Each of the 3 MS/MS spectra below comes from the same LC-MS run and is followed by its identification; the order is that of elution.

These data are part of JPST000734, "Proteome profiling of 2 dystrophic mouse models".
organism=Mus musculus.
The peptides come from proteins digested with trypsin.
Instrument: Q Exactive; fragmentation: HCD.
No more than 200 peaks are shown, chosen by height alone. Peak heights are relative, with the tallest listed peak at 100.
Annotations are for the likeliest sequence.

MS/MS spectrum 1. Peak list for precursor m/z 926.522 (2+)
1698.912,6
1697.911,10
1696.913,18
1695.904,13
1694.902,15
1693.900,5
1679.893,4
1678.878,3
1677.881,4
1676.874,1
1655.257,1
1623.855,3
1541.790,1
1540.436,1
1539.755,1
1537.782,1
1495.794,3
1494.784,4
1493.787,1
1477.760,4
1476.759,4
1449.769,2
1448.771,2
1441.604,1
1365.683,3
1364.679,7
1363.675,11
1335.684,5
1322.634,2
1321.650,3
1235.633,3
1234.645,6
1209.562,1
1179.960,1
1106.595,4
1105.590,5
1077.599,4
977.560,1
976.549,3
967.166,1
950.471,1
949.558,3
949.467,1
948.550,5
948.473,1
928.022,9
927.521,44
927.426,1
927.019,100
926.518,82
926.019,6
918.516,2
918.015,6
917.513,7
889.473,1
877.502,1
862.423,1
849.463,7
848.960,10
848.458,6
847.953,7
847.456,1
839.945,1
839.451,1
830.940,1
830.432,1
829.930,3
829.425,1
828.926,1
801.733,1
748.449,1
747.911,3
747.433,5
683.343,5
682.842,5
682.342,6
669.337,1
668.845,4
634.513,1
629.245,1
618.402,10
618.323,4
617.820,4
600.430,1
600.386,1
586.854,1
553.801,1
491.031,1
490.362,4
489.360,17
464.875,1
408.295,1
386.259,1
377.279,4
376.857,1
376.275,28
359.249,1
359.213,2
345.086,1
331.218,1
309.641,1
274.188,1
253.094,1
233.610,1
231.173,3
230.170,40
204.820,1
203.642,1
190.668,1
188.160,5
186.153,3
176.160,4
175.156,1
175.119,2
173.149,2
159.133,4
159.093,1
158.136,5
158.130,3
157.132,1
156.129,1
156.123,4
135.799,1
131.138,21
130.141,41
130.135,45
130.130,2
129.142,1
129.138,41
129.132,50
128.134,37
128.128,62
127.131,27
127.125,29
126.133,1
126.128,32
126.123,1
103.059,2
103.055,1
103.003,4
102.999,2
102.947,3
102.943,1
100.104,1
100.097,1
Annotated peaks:
376.275: y1 +K(tmt)
489.360: y2 +I
618.402: y3 +E
359.213: b1 +(tmt)-E
976.549: b4 +D(-h2o)K(tmt)Y
1105.590: b5 +E
1234.645: b6 +E
617.820: b6^2
1363.675: b7 +E
682.342: b7^2
1476.759: b8 +I
359.249: y1-NH3
600.386: y3-H2O
331.218: a1
948.550: a4
1077.599: a5
1335.684: a7
1448.771: a8
917.513: precursor-H2O^2
926.518: precursor^2
230.170: tag ion
126.123: tag reporter
126.128: tag reporter
126.133: tag reporter
127.125: tag reporter
127.131: tag reporter
128.128: tag reporter
128.134: tag reporter
129.132: tag reporter
129.138: tag reporter
129.142: tag reporter
130.130: tag reporter
130.135: tag reporter
130.141: tag reporter
131.138: tag reporter
231.173: tag ion M+1
377.279: y1 M+1
490.362: y2 M+1
618.323: b6^2 M+1
682.842: b7^2 M+1
683.343: b7^2 M+2
918.015: precursor-H2O^2 M+1
918.516: precursor-H2O^2 M+2
927.019: precursor^2 M+1
927.521: precursor^2 M+2
928.022: precursor^2 M+3
949.558: a4 M+1
977.560: b4 M+1
1106.595: b5 M+1
1364.679: b7 M+1
1365.683: b7 M+2
1449.769: a8 M+1
1477.760: b8 M+1
Likeliest peptide: (tmt)-ED(-h2o)K(tmt)YEEEIK(tmt) [0.85]
Molecular formula: C75[13C]12H137N14[15N]3O26
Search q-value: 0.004
Precursor neutral mass: 1851.029 Da

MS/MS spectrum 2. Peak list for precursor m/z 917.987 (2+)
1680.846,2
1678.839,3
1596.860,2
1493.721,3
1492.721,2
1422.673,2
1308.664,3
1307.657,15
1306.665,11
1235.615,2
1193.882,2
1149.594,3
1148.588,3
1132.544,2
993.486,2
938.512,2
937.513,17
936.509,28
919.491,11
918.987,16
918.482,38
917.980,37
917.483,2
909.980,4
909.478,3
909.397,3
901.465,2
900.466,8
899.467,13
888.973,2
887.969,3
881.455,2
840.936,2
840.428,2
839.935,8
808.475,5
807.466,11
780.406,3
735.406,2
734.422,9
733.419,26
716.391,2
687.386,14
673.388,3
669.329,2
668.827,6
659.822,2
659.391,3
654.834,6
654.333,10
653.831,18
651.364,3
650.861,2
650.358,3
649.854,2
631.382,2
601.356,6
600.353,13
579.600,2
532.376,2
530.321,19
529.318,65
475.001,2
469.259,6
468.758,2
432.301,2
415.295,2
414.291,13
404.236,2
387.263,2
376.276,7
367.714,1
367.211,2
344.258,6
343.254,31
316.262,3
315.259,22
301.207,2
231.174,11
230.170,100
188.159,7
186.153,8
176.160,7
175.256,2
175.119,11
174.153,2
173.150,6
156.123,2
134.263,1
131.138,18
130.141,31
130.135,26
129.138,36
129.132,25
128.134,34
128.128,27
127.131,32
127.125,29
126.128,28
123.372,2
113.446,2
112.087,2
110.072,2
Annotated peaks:
175.119: y1 +R
532.376: y2 +K(tmt)
807.466: y4 +GW(diox)
936.509: y5 +E
1148.588: y7 +PD
1235.615: y8 +S
1306.665: y9 +A
653.831: y9^2
1492.721: y11 +AD
343.254: b1 +(tmt)-I
414.291: b2 +A
529.318: b3 +D
600.353: b4 +A
687.386: b5 +S
899.467: b7 +PD
733.419: y3-NH3
881.455: b7-H2O
315.259: a1
659.391: a5
909.478: precursor-NH3^2
112.087: R-NH3 immonium
230.170: tag ion
126.128: tag reporter
127.125: tag reporter
127.131: tag reporter
128.128: tag reporter
128.134: tag reporter
129.132: tag reporter
129.138: tag reporter
130.135: tag reporter
130.141: tag reporter
131.138: tag reporter
231.174: tag ion M+1
316.262: a1 M+1
344.258: b1 M+1
415.295: b2 M+1
530.321: b3 M+1
601.356: b4 M+1
654.333: y9^2 M+1
654.834: y9^2 M+2
734.422: y3-NH3 M+1
808.475: y4 M+1
900.466: b7 M+1
901.465: b7 M+2
909.980: precursor-NH3^2 M+1
937.513: y5 M+1
938.512: y5 M+2
1149.594: y7 M+1
1307.657: y9 M+1
1308.664: y9 M+2
1493.721: y11 M+1
Likeliest peptide: (tmt)-IADASPDEGW(diox)K(tmt)R [0.90]
Molecular formula: C74[13C]8H129N19[15N]2O26
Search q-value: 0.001
Precursor neutral mass: 1833.959 Da

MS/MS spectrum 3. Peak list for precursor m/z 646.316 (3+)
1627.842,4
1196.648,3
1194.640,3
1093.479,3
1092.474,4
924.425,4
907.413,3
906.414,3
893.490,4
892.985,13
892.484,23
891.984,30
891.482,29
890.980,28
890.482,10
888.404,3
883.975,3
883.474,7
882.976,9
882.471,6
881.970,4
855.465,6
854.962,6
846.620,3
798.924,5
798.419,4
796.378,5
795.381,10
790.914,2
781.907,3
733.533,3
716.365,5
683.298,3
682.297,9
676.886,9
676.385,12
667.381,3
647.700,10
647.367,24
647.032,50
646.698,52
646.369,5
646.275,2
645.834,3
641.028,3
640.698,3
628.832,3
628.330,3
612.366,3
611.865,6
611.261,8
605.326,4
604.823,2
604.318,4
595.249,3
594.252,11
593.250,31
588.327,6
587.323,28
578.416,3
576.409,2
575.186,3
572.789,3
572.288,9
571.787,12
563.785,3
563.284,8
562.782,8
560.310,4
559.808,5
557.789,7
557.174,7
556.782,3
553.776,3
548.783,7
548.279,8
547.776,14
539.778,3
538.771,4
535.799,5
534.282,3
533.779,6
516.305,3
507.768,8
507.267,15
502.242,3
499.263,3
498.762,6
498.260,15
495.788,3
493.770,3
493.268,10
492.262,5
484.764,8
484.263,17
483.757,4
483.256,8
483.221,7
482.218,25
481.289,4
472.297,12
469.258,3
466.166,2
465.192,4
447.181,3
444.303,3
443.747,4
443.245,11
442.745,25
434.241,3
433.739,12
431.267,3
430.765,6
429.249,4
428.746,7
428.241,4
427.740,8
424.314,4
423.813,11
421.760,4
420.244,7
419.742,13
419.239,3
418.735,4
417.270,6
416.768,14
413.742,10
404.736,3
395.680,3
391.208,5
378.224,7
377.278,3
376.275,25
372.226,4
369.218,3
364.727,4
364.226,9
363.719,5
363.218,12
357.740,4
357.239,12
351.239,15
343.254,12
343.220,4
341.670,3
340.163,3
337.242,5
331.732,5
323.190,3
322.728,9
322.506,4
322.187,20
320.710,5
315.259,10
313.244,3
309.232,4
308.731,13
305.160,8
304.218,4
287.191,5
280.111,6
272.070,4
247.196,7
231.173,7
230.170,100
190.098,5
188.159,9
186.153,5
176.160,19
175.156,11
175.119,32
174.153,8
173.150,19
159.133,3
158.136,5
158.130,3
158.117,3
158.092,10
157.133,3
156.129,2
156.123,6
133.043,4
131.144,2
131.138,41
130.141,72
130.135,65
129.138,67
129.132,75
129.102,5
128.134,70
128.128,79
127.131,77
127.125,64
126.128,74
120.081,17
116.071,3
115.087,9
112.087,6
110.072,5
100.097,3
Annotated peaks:
175.119: y1 +R
322.187: y2 +F
482.218: y3 +C(cam)
611.261: y4 +E
682.297: y5 +A
795.381: y6 +L
924.425: y7 +E
287.191: b1 +(tmt)-G
322.728: b2^2 +K(tmt)
442.745: b4^2 +SE(al)
507.267: b5^2 +E
571.787: b6^2 +E
628.330: b7^2 +L
158.092: y1-NH3
305.160: y2-NH3
465.192: y3-NH3
593.250: y4-H2O
906.414: y7-H2O
357.239: b3-H2O^2
433.739: b4-H2O^2
498.260: b5-H2O^2
562.782: b6-H2O^2
112.087: R-NH3 immonium
120.081: F immonium
133.043: C(cam) immonium
230.170: tag ion
126.128: tag reporter
127.125: tag reporter
127.131: tag reporter
128.128: tag reporter
128.134: tag reporter
129.132: tag reporter
129.138: tag reporter
130.135: tag reporter
130.141: tag reporter
131.138: tag reporter
131.144: tag reporter
231.173: tag ion M+1
323.190: y2 M+1
357.740: b3-H2O^2 M+1
434.241: b4-H2O^2 M+1
443.245: b4^2 M+1
443.747: b4^2 M+2
483.221: y3 M+1
498.762: b5-H2O^2 M+1
499.263: b5-H2O^2 M+2
507.768: b5^2 M+1
563.284: b6-H2O^2 M+1
563.785: b6-H2O^2 M+2
572.288: b6^2 M+1
572.789: b6^2 M+2
594.252: y4-H2O M+1
628.832: b7^2 M+1
683.298: y5 M+1
796.378: y6 M+1
907.413: y7-H2O M+1
Likeliest peptide: (tmt)-GK(tmt)SEEELAEC(cam)FR plus an aluminium ion in place of three protons (+23.958 Da), site not determined [0.90]
Precursor neutral mass: 1935.926 Da